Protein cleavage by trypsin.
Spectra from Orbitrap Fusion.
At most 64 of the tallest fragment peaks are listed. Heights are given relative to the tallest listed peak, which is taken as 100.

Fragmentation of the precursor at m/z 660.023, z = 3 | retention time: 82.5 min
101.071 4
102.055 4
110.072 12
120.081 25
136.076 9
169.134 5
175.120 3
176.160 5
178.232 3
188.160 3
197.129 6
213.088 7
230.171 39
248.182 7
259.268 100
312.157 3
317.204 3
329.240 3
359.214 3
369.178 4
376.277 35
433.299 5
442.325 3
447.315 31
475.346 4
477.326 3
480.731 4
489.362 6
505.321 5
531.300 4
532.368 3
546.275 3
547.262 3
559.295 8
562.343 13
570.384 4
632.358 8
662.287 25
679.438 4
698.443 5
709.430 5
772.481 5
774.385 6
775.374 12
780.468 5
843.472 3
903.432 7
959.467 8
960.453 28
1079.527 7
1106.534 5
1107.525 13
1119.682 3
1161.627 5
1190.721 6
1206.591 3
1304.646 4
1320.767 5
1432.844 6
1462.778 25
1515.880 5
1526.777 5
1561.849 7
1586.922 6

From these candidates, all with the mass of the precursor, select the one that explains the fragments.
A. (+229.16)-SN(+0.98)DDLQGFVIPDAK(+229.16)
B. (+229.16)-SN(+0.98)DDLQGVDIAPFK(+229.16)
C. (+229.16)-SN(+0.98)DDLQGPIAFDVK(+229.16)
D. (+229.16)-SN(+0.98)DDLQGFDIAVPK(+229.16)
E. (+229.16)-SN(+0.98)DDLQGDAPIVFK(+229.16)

A, (+229.16)-SN(+0.98)DDLQGFVIPDAK(+229.16). Number of matched b and y ions: 12 for A, 7 for B, 8 for C, 8 for D and 7 for E.

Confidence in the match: highly likely
Peak identities:
| m/z | ion |
|---|---|
| 101.071 | imm(Q) |
| 120.081 | imm(F) |
| 230.171 | tag ion |
| 317.204 | b1 |
| 376.277 | y1 |
| 447.315 | y2 |
| 547.262 | b3 |
| 562.343 | y3 |
| 662.287 | b4 |
| 772.481 | y5 |
| 775.374 | b5 |
| 903.432 | b6 |
| 960.453 | b7 |
| 1079.527 | a8 |
| 1107.525 | b8 |
| 1206.591 | b9 |